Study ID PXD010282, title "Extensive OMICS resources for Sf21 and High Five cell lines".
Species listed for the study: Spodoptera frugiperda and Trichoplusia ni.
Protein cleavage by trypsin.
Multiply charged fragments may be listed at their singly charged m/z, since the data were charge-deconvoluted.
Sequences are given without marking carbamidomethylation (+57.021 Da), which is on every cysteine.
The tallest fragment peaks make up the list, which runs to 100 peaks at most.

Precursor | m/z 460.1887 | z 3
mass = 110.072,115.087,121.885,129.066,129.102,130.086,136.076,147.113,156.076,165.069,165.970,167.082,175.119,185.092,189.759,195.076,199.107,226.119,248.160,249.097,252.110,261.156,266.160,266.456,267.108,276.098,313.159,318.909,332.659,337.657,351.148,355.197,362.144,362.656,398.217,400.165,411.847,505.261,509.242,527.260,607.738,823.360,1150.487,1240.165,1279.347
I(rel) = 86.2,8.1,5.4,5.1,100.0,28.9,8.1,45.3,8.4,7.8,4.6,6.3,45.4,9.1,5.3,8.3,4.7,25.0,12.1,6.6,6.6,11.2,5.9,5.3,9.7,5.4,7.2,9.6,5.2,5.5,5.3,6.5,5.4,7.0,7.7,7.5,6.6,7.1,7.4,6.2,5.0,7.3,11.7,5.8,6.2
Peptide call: M(ox)QM(ox)YEHEHNK - 99%
Calculated monoisotopic mass: 1377.5442 Da
Precursor error: +0.1 ppm
Share of listed intensity explained: 52%
Backbone bonds with an ion: 6 of 9
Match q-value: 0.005
Precursor neutral mass: 1377.544 Da
Residues whose order the peaks leave open: M1-Q2, M3-E5
Annotated peaks: 110.072 = imm H, 129.102 = y1-H2O, 130.086 = y1-NH3, 136.076 = imm Y, 147.113 = y1, 261.156 = y2, 276.098 = b2, 332.659 = y5^2, 398.217 = y3, 509.242 = y4-H2O, 527.260 = y4, 607.738 = y9-NH3^2